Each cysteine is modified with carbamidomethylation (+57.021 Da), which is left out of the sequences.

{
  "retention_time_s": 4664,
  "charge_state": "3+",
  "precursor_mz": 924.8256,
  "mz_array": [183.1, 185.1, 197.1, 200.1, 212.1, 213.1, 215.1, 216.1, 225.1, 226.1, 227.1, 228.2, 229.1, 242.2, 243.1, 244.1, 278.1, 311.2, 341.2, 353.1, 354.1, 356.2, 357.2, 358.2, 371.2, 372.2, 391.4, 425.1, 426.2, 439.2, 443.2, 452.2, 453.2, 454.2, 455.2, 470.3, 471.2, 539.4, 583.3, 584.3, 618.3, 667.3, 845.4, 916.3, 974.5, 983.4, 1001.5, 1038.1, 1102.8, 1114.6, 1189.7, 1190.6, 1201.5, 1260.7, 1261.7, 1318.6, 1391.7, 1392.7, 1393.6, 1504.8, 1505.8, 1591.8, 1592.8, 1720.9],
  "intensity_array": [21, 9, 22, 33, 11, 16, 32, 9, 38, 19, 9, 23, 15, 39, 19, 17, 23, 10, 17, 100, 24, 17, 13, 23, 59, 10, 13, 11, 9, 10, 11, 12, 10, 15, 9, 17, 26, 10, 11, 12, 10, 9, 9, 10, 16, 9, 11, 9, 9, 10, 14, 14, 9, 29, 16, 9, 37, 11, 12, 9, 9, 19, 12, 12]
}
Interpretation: ELQVLDGANIQSIMASEKQVNILMK
Confidence in the match: high
Chemical formula: C119H206N32O39S2; Mass error: -0.4 ppm; Backbone bonds with an ion: 12 of 24; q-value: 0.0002; Source protein: Exocyst complex component 1 (EXOC1, Q9NV70); Residues: 195-219; Species: Homo sapiens
What each peak is:
b3-H2O 353.1
b3 371.2
b2-H2O 225.1
y12 1391.7
a2 215.1
y11 1260.7
b3-H2O 13C 354.1
y2 278.1
y14 1591.8
b4 470.3
y11 13C 1261.7
y10 1189.7
y14 13C 1592.8
b4-H2O 452.2
b5 583.3
y12 13C 1392.7
y5 618.3
b3 13C 372.2
y22(2+) 1201.5
y19(2+) 1038.1
y13 13C 1505.8
y7 845.4
y13 1504.8

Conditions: The biological source of the sample is Homo sapiens. Cleaved with trypsin. Note that the data were acquired on Orbitrap Fusion Lumos with HCD fragmentation. Fragment tolerance: 0.5 m/z.